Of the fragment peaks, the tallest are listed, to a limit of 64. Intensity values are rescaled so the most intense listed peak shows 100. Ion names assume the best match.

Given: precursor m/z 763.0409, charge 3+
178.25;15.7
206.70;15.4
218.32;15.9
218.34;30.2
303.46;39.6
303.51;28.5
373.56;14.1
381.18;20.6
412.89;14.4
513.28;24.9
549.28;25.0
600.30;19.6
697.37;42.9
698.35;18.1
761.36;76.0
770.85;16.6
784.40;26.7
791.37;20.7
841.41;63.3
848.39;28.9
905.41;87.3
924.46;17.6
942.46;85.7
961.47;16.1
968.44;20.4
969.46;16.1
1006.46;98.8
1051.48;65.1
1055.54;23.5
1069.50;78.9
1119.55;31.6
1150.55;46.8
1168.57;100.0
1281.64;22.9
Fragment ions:
b10+ 1168.57
y9+ 1006.46
y8+ 905.41
y9-CH4SO+ 942.46
b9+ 1069.50
y6+ 761.36
b9-H2O+ 1051.48
y8-CH4SO+ 841.41
b10-H2O+ 1150.55
y10+ 1119.55
y7+ 848.39
y7-CH4SO+ 784.40
y4+ 549.28
b4+ 513.28
b11+ 1281.64
y6++ 381.18
b8+ 968.44
Sequence: VIYHPNEDTVITGSPDM(ox)NIR (90%)
Elemental formula: C98H155N27O34S | Error: +2.5 ppm | Share of listed intensity explained: 71% | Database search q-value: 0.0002 | Protein match: Pre-mRNA-processing factor 19 (Prp19, Q7KLW9) | Organism: Drosophila melanogaster | Precursor neutral mass: 2286.101 Da | Order taken from the database: V1-H4, P5-D8, P15-D16, M17-R20

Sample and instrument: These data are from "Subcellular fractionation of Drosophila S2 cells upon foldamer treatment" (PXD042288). The origin of the sample is Drosophila melanogaster. Conditions of this sample: material: cultured cells; medium: Schneider's Drosophila medium; time: 48 h. Enzyme used for proteolysis: trypsin. The instrument was Q Exactive HF, and the fragmentation method was HCD.